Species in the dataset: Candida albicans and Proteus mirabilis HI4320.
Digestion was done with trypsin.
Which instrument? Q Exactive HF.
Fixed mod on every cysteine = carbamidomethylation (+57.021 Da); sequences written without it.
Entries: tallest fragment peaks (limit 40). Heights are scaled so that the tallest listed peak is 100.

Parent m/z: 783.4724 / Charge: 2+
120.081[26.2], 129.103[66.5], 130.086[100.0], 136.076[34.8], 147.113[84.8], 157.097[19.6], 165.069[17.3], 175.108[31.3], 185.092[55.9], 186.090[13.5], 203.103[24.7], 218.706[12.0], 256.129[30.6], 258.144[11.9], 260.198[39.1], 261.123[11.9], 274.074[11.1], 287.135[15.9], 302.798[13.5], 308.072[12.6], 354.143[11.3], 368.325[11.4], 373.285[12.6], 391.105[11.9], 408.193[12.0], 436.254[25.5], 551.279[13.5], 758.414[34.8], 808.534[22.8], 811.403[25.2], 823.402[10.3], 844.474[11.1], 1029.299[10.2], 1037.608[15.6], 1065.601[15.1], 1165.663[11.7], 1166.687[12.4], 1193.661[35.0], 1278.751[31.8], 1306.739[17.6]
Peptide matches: {"TTANTIRPPLQLIK": "probable"}
Mods: none | Backbone bonds with an ion: 6 of 13 | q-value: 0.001 | Species: Proteus mirabilis | Observed mass: 1564.930 Da | Peptide ends: one end was not made by the enzyme | Residues whose order the peaks leave open: A3-R7, P8-L10
Peaks accounted for:
m/z 129.103: y1-H2O
m/z 130.086: y1-NH3
m/z 147.113: y1
m/z 175.108: a2
m/z 185.092: b2-H2O
m/z 203.103: b2
m/z 256.129: b3-H2O
m/z 260.198: y2
m/z 287.135: int. TAN
m/z 373.285: y3
m/z 436.254: int. PPLQ
m/z 758.414: b7
m/z 808.534: y7
m/z 1037.608: a10
m/z 1065.601: b10
m/z 1165.663: a11
m/z 1193.661: b11
m/z 1278.751: a12
m/z 1306.739: b12